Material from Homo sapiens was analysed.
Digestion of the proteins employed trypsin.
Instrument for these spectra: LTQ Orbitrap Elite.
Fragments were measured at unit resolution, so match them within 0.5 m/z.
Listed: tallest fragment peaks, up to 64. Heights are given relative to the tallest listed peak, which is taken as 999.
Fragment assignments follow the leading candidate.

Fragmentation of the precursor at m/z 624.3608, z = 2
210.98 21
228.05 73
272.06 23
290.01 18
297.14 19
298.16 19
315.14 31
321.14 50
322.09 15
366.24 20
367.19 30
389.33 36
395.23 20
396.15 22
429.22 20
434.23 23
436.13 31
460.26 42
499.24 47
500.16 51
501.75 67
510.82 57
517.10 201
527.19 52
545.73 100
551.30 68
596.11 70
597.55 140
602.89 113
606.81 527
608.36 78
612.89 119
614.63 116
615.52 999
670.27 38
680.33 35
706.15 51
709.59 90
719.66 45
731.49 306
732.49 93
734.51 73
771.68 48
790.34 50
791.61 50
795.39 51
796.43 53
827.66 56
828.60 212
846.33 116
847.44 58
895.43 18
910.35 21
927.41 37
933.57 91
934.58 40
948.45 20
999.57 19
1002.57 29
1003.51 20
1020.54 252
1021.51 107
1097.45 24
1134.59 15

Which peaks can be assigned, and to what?
| m/z | ion |
|---|---|
| 321.14 | y3 +GLK[Label:2H(4)] |
| 434.23 | y4 +I |
| 731.49 | y7 +PSL |
| 366.24 | y7++ |
| 846.33 | y8 +D |
| 933.57 | y9 +S |
| 1020.54 | y10 +S |
| 510.82 | y10++ |
| 228.05 | b2 +LN |
| 315.14 | b3 +S |
| 517.10 | b5 +SD |
| 927.41 | b9 |
| 1097.45 | b11 +GL |
| 828.60 | y8-H2O |
| 1002.57 | y10-H2O |
| 210.98 | b2-NH3 |
| 297.14 | b3-H2O |
| 499.24 | b5-H2O |
| 500.16 | b5-NH3 |
| 596.11 | b6-H2O |
| 796.43 | b8-H2O |
| 910.35 | b9-NH3 |
| 615.52 | precursor-H2O++ |
| 732.49 | y7 iso1 |
| 847.44 | y8 iso1 |
| 934.58 | y9 iso1 |
| 1021.51 | y10 iso1 |

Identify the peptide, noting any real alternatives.
LNSSDPSLIGLK[Label:2H(4)]
Assignment confidence: firm
Other candidates: none